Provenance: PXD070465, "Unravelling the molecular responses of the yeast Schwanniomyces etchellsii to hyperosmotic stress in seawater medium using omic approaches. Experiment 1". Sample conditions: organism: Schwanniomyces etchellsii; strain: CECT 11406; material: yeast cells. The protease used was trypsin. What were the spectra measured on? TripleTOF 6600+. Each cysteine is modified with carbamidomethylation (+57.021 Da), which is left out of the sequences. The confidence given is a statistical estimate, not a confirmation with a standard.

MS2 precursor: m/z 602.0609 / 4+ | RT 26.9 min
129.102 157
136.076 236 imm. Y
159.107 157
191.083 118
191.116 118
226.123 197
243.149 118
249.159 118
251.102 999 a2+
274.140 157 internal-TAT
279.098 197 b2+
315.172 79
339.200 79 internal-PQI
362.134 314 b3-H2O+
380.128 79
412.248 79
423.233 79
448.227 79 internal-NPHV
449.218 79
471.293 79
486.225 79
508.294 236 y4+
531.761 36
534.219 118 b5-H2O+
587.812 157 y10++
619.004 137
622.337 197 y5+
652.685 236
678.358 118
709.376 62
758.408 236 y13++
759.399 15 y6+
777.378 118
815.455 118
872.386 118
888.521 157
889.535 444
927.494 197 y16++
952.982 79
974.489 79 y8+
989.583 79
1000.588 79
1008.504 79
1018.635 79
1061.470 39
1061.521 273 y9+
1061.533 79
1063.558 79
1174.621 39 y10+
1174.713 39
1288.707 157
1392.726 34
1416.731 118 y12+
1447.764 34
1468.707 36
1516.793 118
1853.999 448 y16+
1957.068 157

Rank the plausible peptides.
DYTATPQIVELLSQSHNPHVR
How sure: 99%

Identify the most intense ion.
The m/z 251.102 peak is a2+, meaning the first 2 residues (DY), charge 1+, minus CO.

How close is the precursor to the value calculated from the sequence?
Theory gives m/z 602.0607; the error is then +0.4 ppm.

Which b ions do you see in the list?
b2.

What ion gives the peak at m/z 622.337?
The ion at m/z 622.337 is y5+, corresponding to the last 5 residues (NPHVR), charge 1+.